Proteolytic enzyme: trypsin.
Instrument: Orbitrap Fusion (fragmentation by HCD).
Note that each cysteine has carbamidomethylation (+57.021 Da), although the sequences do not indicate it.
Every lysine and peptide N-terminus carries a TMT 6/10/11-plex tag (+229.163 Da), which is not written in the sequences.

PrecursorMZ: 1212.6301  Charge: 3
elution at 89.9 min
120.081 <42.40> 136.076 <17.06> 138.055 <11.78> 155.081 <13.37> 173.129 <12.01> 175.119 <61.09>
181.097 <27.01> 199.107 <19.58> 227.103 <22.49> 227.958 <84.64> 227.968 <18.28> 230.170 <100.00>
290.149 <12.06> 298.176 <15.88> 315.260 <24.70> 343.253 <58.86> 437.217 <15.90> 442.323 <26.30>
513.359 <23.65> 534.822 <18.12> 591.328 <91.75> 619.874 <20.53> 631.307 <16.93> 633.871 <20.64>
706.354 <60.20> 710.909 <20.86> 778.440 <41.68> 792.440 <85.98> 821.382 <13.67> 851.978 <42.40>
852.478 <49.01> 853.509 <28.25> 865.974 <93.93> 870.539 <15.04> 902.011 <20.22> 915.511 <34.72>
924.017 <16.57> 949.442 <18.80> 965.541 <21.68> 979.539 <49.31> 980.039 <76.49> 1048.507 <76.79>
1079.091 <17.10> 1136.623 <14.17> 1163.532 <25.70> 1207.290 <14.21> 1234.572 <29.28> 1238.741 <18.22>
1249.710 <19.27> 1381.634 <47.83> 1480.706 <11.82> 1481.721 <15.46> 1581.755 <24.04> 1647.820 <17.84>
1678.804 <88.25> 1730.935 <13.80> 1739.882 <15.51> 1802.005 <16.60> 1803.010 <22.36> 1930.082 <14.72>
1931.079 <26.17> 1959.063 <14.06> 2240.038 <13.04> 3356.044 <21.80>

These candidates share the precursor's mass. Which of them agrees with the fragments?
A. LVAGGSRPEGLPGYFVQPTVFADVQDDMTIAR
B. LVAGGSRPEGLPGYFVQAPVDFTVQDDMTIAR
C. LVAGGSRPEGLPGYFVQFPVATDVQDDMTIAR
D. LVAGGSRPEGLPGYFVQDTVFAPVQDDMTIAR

A
Count the b and y ions that match: 23 for A, 18 for B, 19 for C and 18 for D.

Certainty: 99%
Fragment assignments: 175.119: y1 +R | 591.328: y5 | 706.354: y6 +D | 821.382: y7 +D | 949.442: y8 +Q | 1048.507: y9 +V | 1163.532: y10 +D | 1234.572: y11 +A | 1381.634: y12 +F | 1480.706: y13 +V | 1581.755: y14 +T | 1678.804: y15 +P | 343.253: b1 +L | 442.323: b2 +V | 513.359: b3 +A | 870.539: b7 | 633.871: b11(2+) | 710.909: b13(2+) +PG | 792.440: b14(2+) +Y | 1730.935: b15 +F | 865.974: b15(2+) | 915.511: b16(2+) +V | 979.539: b17(2+) +Q | 853.509: b7-NH3 | 1136.623: b10-NH3 | 1249.710: b11-NH3 | 315.260: a1 | 155.081: int. PG | 181.097: int. PT-H2O | 199.107: int. PT | 227.103: int. PE | 298.176: int. PTV | 631.307: int. PTVFAD | 120.081: immonium F | 136.076: immonium Y | 230.170: tag ion | 980.039: b17(2+)+i | 1481.721: y13+i